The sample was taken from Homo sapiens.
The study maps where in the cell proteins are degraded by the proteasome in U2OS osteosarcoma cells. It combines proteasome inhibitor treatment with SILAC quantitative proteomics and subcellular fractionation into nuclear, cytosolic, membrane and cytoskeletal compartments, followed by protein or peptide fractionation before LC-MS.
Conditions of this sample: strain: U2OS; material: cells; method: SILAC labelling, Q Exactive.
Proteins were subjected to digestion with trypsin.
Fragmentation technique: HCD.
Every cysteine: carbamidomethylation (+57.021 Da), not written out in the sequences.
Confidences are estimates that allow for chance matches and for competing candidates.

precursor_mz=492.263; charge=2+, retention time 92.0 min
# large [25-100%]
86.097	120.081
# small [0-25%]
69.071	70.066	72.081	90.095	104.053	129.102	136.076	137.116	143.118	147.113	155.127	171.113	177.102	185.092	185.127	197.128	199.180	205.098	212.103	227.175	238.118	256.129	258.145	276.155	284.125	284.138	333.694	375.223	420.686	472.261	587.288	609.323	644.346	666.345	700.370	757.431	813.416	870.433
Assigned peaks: 147.113 = y1, 276.155 = y2, 375.223 = y3, 609.323 = y5, 666.345 = y6, 813.416 = y7, 870.433 = y8, 171.113 = b2, 129.102 = y1-H2O, 258.145 = y2-H2O, 143.118 = a2, 177.102 = internal GF-CO, 205.098 = internal GF, 72.081 = imm. V, 86.097 = imm. L/I, 120.081 = imm. F
Top hit: IGFGSFVEK [98%]
Calculated monoisotopic mass: 982.5124 Da | Share of listed intensity explained: 68% | Bonds covered: 7 of 8